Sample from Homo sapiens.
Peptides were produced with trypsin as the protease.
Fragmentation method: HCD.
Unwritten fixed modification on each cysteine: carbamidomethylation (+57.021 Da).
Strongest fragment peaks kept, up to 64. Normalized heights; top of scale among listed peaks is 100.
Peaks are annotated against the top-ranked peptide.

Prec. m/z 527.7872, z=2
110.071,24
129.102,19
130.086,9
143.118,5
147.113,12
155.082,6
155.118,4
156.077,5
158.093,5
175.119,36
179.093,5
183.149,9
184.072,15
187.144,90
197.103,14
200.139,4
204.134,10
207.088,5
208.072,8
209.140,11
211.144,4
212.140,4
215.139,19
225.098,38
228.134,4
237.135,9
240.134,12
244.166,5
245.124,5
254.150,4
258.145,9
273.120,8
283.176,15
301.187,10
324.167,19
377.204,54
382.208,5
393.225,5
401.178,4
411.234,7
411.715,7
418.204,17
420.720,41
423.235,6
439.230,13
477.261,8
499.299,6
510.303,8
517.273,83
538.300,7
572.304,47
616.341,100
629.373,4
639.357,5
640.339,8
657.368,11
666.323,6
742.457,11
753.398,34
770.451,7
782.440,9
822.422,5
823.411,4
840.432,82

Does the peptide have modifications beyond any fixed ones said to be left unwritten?
No, there is none to report.

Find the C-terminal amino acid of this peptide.
Residue: arginine (R).

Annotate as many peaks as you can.
* 175.12 = y(1)
* 418.20 = y(3)
* 517.27 = y(4)
* 616.34 = y(5)
* 753.40 = y(6)
* 377.20 = y(6) 2+
* 840.43 = y(7)
* 420.72 = y(7) 2+
* 477.26 = y(8) 2+
* 215.14 = b(2)
* 439.23 = b(4)
* 538.30 = b(5)
* 158.09 = y(1)-NH3
* 273.12 = y(2)-NH3
* 401.18 = y(3)-NH3
* 822.42 = y(7)-H2O
* 823.41 = y(7)-NH3
* 411.72 = y(7)-H2O 2+
* 187.14 = a(2)
* 411.23 = a(4)
* 510.30 = a(5)
* 197.10 = internal-SH-CO
* 200.14 = internal-VQ-CO
* 207.09 = internal-SH-H2O
* 209.14 = internal-HV-CO
* 225.10 = internal-SH
* 228.13 = internal-VQ
* 237.14 = internal-HV
* 324.17 = internal-SHV
* 423.24 = internal-SHVV
* 110.07 = H immonium

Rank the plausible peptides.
{"TLSHVVQDR": 0.99}